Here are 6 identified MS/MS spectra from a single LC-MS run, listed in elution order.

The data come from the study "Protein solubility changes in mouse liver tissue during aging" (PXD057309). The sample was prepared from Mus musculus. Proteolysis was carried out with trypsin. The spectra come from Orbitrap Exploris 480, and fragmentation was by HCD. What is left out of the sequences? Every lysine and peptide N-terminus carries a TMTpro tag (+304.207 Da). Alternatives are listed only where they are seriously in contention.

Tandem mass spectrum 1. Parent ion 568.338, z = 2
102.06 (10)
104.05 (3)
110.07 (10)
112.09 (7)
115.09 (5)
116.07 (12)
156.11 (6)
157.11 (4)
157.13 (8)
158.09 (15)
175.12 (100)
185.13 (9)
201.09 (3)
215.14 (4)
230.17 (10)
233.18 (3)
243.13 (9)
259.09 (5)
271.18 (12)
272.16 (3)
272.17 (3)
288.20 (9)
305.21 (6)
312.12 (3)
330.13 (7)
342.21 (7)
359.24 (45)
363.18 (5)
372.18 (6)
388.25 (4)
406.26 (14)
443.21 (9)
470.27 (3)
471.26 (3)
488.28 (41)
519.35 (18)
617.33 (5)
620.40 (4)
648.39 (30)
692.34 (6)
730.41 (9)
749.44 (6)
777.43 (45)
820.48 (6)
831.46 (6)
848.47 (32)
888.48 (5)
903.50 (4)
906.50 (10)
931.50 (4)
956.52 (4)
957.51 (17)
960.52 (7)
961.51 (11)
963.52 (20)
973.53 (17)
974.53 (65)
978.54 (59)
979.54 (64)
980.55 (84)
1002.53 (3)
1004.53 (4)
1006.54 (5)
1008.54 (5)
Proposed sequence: TLEEAIR (confidence 90%); TLEEALR (confidence 10%)
Elemental formula: C43[13C]7H87N11[15N]2O16; Intensity explained: 52%; Backbone bonds with an ion: 6 of 6; Residues the ladder does not order: none
Assigned peaks for the first candidate:
102.06 (10) [imm E]
104.05 (3) [n/a]
110.07 (10) [n/a]
112.09 (7) [imm R-NH3]
115.09 (5) [n/a]
116.07 (12) [n/a]
156.11 (6) [n/a]
157.11 (4) [y1-H2O]
157.13 (8) [int AI-CO]
158.09 (15) [y1-NH3]
175.12 (100) [y1]
185.13 (9) [int AI]
201.09 (3) [int EA]
215.14 (4) [int LE-CO]
230.17 (10) [n/a]
233.18 (3) [n/a]
243.13 (9) [int LE]
259.09 (5) [int EE]
271.18 (12) [y2-NH3]
272.16 (3) [n/a]
272.17 (3) [n/a]
288.20 (9) [y2]
305.21 (6) [whole tag]
312.12 (3) [int EEA-H2O]
330.13 (7) [int EEA]
342.21 (7) [y3-NH3]
359.24 (45) [y3]
363.18 (5) [n/a]
372.18 (6) [int LEE]
388.25 (4) [n/a]
406.26 (14) [b1]
443.21 (9) [int LEEA]
470.27 (3) [y4-H2O]
471.26 (3) [y4-NH3]
488.28 (41) [y4]
519.35 (18) [b2]
617.33 (5) [y5]
620.40 (4) [a3]
648.39 (30) [b3]
692.34 (6) [n/a]
730.41 (9) [y6]
749.44 (6) [a4]
777.43 (45) [b4]
820.48 (6) [a5]
831.46 (6) [n/a]
848.47 (32) [b5]
888.48 (5) [n/a]
903.50 (4) [n/a]
906.50 (10) [n/a]
931.50 (4) [n/a]
956.52 (4) [n/a]
957.51 (17) [n/a]
960.52 (7) [n/a]
961.51 (11) [n/a]
963.52 (20) [n/a]
973.53 (17) [n/a]
974.53 (65) [n/a]
978.54 (59) [n/a]
979.54 (64) [n/a]
980.55 (84) [n/a]
1002.53 (3) [n/a]
1004.53 (4) [n/a]
1006.54 (5) [n/a]
1008.54 (5) [n/a]

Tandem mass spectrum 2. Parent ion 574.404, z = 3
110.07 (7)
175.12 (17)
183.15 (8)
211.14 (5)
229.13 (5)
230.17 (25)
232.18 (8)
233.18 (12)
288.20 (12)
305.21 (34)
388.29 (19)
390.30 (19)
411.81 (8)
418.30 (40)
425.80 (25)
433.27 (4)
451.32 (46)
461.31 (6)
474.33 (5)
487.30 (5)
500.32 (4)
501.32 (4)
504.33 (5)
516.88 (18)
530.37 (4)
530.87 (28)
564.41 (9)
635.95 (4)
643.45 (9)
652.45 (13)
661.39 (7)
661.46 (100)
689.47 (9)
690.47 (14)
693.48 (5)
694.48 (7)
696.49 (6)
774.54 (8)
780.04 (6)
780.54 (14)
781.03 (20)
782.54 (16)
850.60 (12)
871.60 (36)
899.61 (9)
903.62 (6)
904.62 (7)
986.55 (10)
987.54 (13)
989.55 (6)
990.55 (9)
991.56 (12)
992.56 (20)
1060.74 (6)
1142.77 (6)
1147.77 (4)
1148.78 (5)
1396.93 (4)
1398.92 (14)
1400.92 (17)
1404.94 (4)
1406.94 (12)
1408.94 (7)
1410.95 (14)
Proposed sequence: LKPIPLK (confidence 90%); IKPLPIK (confidence 10%)
Elemental formula: C64[13C]21H148N12[15N]6O17; Intensity explained: 48%; Backbone bonds with an ion: 6 of 6; Residues the ladder does not order: none
Assigned peaks for the first candidate:
110.07 (7) [n/a]
175.12 (17) [n/a]
183.15 (8) [int PI-CO]
211.14 (5) [int PI]
229.13 (5) [n/a]
230.17 (25) [n/a]
232.18 (8) [n/a]
233.18 (12) [n/a]
288.20 (12) [n/a]
305.21 (34) [whole tag]
388.29 (19) [n/a]
390.30 (19) [a1]
411.81 (8) [n/a]
418.30 (40) [b1]
425.80 (25) [b2++]
433.27 (4) [n/a]
451.32 (46) [y1]
461.31 (6) [n/a]
474.33 (5) [b3++]
487.30 (5) [n/a]
500.32 (4) [n/a]
501.32 (4) [n/a]
504.33 (5) [n/a]
516.88 (18) [n/a]
530.37 (4) [int KP]
530.87 (28) [b4++]
564.41 (9) [y2]
635.95 (4) [b6++]
643.45 (9) [y3-H2O]
652.45 (13) [y6++]
661.39 (7) [n/a]
661.46 (100) [y3]
689.47 (9) [n/a]
690.47 (14) [n/a]
693.48 (5) [n/a]
694.48 (7) [n/a]
696.49 (6) [n/a]
774.54 (8) [y4]
780.04 (6) [n/a]
780.54 (14) [n/a]
781.03 (20) [n/a]
782.54 (16) [n/a]
850.60 (12) [b2]
871.60 (36) [y5]
899.61 (9) [n/a]
903.62 (6) [n/a]
904.62 (7) [n/a]
986.55 (10) [n/a]
987.54 (13) [n/a]
989.55 (6) [n/a]
990.55 (9) [n/a]
991.56 (12) [n/a]
992.56 (20) [n/a]
1060.74 (6) [b4]
1142.77 (6) [n/a]
1147.77 (4) [n/a]
1148.78 (5) [n/a]
1396.93 (4) [n/a]
1398.92 (14) [n/a]
1400.92 (17) [n/a]
1404.94 (4) [n/a]
1406.94 (12) [n/a]
1408.94 (7) [n/a]
1410.95 (14) [n/a]

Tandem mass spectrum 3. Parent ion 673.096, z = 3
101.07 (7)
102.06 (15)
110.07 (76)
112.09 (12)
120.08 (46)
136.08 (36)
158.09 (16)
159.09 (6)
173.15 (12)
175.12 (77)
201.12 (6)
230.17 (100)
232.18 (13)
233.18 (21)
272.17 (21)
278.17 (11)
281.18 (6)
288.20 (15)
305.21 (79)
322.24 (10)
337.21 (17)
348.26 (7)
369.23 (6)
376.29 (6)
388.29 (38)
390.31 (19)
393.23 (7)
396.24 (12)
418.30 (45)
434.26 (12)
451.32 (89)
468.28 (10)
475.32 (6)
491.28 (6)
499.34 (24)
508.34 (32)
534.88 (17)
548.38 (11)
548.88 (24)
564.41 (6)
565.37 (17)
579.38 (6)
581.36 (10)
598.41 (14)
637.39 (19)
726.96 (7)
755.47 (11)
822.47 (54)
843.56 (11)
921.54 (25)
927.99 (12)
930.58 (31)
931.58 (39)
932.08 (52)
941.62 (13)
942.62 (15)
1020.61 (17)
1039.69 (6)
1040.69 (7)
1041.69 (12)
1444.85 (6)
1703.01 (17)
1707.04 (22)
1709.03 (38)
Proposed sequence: LFKVVGQEGK (confidence 99%)
Elemental formula: C75[13C]21H160N16[15N]6O23; Intensity explained: 38%; Backbone bonds with an ion: 8 of 9; Residues the ladder does not order: G6-Q7
Assigned peaks:
101.07 (7) [imm Q]
102.06 (15) [imm E]
110.07 (76) [n/a]
112.09 (12) [n/a]
120.08 (46) [imm F]
136.08 (36) [n/a]
158.09 (16) [n/a]
159.09 (6) [n/a]
173.15 (12) [n/a]
175.12 (77) [n/a]
201.12 (6) [n/a]
230.17 (100) [n/a]
232.18 (13) [n/a]
233.18 (21) [n/a]
272.17 (21) [n/a]
278.17 (11) [n/a]
281.18 (6) [n/a]
288.20 (15) [n/a]
305.21 (79) [whole tag]
322.24 (10) [n/a]
337.21 (17) [n/a]
348.26 (7) [n/a]
369.23 (6) [n/a]
376.29 (6) [n/a]
388.29 (38) [n/a]
390.31 (19) [a1]
393.23 (7) [n/a]
396.24 (12) [n/a]
418.30 (45) [b1]
434.26 (12) [n/a]
451.32 (89) [y1]
468.28 (10) [n/a]
475.32 (6) [n/a]
491.28 (6) [n/a]
499.34 (24) [b3++]
508.34 (32) [y2]
534.88 (17) [n/a]
548.38 (11) [n/a]
548.88 (24) [b4++]
564.41 (6) [n/a]
565.37 (17) [b2]
579.38 (6) [n/a]
581.36 (10) [n/a]
598.41 (14) [b5++]
637.39 (19) [y3]
726.96 (7) [y8++]
755.47 (11) [b8++]
822.47 (54) [y5]
843.56 (11) [n/a]
921.54 (25) [y6]
927.99 (12) [n/a]
930.58 (31) [n/a]
931.58 (39) [n/a]
932.08 (52) [n/a]
941.62 (13) [n/a]
942.62 (15) [n/a]
1020.61 (17) [y7]
1039.69 (6) [n/a]
1040.69 (7) [n/a]
1041.69 (12) [n/a]
1444.85 (6) [n/a]
1703.01 (17) [n/a]
1707.04 (22) [n/a]
1709.03 (38) [n/a]

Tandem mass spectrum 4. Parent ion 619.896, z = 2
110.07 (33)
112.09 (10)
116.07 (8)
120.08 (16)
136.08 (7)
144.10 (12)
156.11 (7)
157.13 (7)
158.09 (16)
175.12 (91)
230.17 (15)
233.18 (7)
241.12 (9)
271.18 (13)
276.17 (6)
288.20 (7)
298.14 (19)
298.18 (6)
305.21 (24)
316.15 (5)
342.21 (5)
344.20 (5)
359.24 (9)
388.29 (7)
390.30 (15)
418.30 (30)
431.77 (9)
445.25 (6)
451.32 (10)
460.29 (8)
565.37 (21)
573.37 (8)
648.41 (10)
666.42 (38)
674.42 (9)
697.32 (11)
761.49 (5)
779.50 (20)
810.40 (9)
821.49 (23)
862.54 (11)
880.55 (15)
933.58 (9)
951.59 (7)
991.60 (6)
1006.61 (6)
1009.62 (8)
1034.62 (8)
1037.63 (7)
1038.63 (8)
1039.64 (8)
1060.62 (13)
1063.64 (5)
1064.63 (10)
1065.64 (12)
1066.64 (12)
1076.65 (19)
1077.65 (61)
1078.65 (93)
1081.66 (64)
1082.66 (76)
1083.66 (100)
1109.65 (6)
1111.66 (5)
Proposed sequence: LFTLTALR (confidence 99%)
Elemental formula: C52[13C]7H100N12[15N]2O14; Intensity explained: 37%; Backbone bonds with an ion: 7 of 7; Residues the ladder does not order: none
Assigned peaks:
110.07 (33) [n/a]
112.09 (10) [imm R-NH3]
116.07 (8) [n/a]
120.08 (16) [imm F]
136.08 (7) [n/a]
144.10 (12) [n/a]
156.11 (7) [n/a]
157.13 (7) [n/a]
158.09 (16) [y1-NH3]
175.12 (91) [y1]
230.17 (15) [n/a]
233.18 (7) [n/a]
241.12 (9) [n/a]
271.18 (13) [y2-NH3]
276.17 (6) [n/a]
288.20 (7) [y2]
298.14 (19) [n/a]
298.18 (6) [n/a]
305.21 (24) [whole tag]
316.15 (5) [n/a]
342.21 (5) [y3-NH3]
344.20 (5) [n/a]
359.24 (9) [y3]
388.29 (7) [n/a]
390.30 (15) [a1]
418.30 (30) [b1]
431.77 (9) [n/a]
445.25 (6) [n/a]
451.32 (10) [n/a]
460.29 (8) [y4]
565.37 (21) [b2]
573.37 (8) [y5]
648.41 (10) [b3-H2O]
666.42 (38) [b3]
674.42 (9) [y6]
697.32 (11) [n/a]
761.49 (5) [b4-H2O]
779.50 (20) [b4]
810.40 (9) [n/a]
821.49 (23) [y7]
862.54 (11) [b5-H2O]
880.55 (15) [b5]
933.58 (9) [b6-H2O]
951.59 (7) [b6]
991.60 (6) [n/a]
1006.61 (6) [n/a]
1009.62 (8) [n/a]
1034.62 (8) [n/a]
1037.63 (7) [n/a]
1038.63 (8) [n/a]
1039.64 (8) [n/a]
1060.62 (13) [n/a]
1063.64 (5) [n/a]
1064.63 (10) [n/a]
1065.64 (12) [n/a]
1066.64 (12) [n/a]
1076.65 (19) [n/a]
1077.65 (61) [n/a]
1078.65 (93) [n/a]
1081.66 (64) [n/a]
1082.66 (76) [n/a]
1083.66 (100) [n/a]
1109.65 (6) [n/a]
1111.66 (5) [n/a]

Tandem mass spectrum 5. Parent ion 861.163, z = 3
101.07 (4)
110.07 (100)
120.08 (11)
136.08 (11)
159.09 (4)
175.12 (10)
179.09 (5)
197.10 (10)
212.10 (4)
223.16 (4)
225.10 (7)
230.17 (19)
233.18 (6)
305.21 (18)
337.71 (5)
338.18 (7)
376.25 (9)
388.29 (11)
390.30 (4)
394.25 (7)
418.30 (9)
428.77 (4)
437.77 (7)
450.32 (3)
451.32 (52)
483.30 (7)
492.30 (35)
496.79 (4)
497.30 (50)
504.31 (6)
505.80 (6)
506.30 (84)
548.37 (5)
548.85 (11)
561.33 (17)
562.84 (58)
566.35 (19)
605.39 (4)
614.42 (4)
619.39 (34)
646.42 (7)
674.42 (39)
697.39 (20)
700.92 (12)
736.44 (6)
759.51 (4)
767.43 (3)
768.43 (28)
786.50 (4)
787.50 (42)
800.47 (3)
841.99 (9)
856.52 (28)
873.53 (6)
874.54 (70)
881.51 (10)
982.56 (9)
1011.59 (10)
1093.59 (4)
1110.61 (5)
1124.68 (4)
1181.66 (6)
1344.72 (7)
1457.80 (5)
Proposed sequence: AQGLISHIIYAQTLAMDK (confidence 99%)
Elemental formula: C104[13C]14H195N25[15N]4O32S; Intensity explained: 80%; Backbone bonds with an ion: 17 of 17; Residues the ladder does not order: none
Assigned peaks:
101.07 (4) [imm Q]
110.07 (100) [imm H]
120.08 (11) [n/a]
136.08 (11) [imm Y]
159.09 (4) [n/a]
175.12 (10) [n/a]
179.09 (5) [n/a]
197.10 (10) [int SH-CO]
212.10 (4) [n/a]
223.16 (4) [n/a]
225.10 (7) [int SH]
230.17 (19) [n/a]
233.18 (6) [n/a]
305.21 (18) [whole tag]
337.71 (5) [n/a]
338.18 (7) [int ISH]
376.25 (9) [b1]
388.29 (11) [n/a]
390.30 (4) [n/a]
394.25 (7) [n/a]
418.30 (9) [n/a]
428.77 (4) [n/a]
437.77 (7) [n/a]
450.32 (3) [n/a]
451.32 (52) [y1]
483.30 (7) [n/a]
492.30 (35) [n/a]
496.79 (4) [n/a]
497.30 (50) [b7-H2O++]
504.31 (6) [b2]
505.80 (6) [n/a]
506.30 (84) [b7++]
548.37 (5) [n/a]
548.85 (11) [n/a]
561.33 (17) [b3]
562.84 (58) [b8++]
566.35 (19) [y2]
605.39 (4) [n/a]
614.42 (4) [n/a]
619.39 (34) [b9++]
646.42 (7) [a4]
674.42 (39) [b4]
697.39 (20) [y3]
700.92 (12) [b10++]
736.44 (6) [b11++]
759.51 (4) [a5]
767.43 (3) [n/a]
768.43 (28) [y4]
786.50 (4) [n/a]
787.50 (42) [b5]
800.47 (3) [b12++]
841.99 (9) [b13-H2O++]
856.52 (28) [b6-H2O]
873.53 (6) [n/a]
874.54 (70) [b6]
881.51 (10) [y5]
982.56 (9) [y6]
1011.59 (10) [b7]
1093.59 (4) [y7-NH3]
1110.61 (5) [y7]
1124.68 (4) [b8]
1181.66 (6) [y8]
1344.72 (7) [y9]
1457.80 (5) [y10]

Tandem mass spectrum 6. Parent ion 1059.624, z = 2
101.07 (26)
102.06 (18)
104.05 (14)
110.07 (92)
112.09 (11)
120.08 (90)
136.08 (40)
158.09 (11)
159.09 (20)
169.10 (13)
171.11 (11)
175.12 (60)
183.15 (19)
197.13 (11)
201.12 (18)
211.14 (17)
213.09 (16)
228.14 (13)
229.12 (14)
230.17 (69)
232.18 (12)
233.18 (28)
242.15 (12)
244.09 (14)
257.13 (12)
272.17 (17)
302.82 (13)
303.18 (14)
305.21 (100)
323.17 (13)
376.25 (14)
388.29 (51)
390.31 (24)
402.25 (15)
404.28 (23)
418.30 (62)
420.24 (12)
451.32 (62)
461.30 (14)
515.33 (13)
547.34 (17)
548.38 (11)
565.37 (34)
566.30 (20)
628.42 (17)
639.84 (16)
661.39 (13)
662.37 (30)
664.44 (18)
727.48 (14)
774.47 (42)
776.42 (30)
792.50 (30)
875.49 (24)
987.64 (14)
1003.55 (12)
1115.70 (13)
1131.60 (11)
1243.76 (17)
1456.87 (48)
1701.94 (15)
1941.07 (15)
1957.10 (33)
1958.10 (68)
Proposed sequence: IEDNVQQFLVLLVAGR (confidence 99%)
Elemental formula: C90[13C]7H161N23[15N]2O27; Intensity explained: 42%; Backbone bonds with an ion: 13 of 15; Residues the ladder does not order: F8-L9, A14-G15
Assigned peaks:
101.07 (26) [imm Q]
102.06 (18) [imm E]
104.05 (14) [n/a]
110.07 (92) [n/a]
112.09 (11) [imm R-NH3]
120.08 (90) [imm F]
136.08 (40) [n/a]
158.09 (11) [y1-NH3]
159.09 (20) [n/a]
169.10 (13) [n/a]
171.11 (11) [n/a]
175.12 (60) [y1]
183.15 (19) [n/a]
197.13 (11) [n/a]
201.12 (18) [n/a]
211.14 (17) [n/a]
213.09 (16) [n/a]
228.14 (13) [int VAG]
229.12 (14) [n/a]
230.17 (69) [n/a]
232.18 (12) [n/a]
233.18 (28) [n/a]
242.15 (12) [n/a]
244.09 (14) [n/a]
257.13 (12) [n/a]
272.17 (17) [n/a]
302.82 (13) [n/a]
303.18 (14) [y3]
305.21 (100) [whole tag]
323.17 (13) [n/a]
376.25 (14) [n/a]
388.29 (51) [n/a]
390.31 (24) [a1]
402.25 (15) [y4]
404.28 (23) [n/a]
418.30 (62) [b1]
420.24 (12) [n/a]
451.32 (62) [n/a]
461.30 (14) [n/a]
515.33 (13) [y5]
547.34 (17) [b2]
548.38 (11) [n/a]
565.37 (34) [n/a]
566.30 (20) [n/a]
628.42 (17) [y6]
639.84 (16) [n/a]
661.39 (13) [n/a]
662.37 (30) [b3]
664.44 (18) [n/a]
727.48 (14) [y7]
774.47 (42) [n/a]
776.42 (30) [b4]
792.50 (30) [n/a]
875.49 (24) [b5]
987.64 (14) [y9]
1003.55 (12) [b6]
1115.70 (13) [y10]
1131.60 (11) [b7]
1243.76 (17) [y11]
1456.87 (48) [y13]
1701.94 (15) [n/a]
1941.07 (15) [n/a]
1957.10 (33) [n/a]
1958.10 (68) [n/a]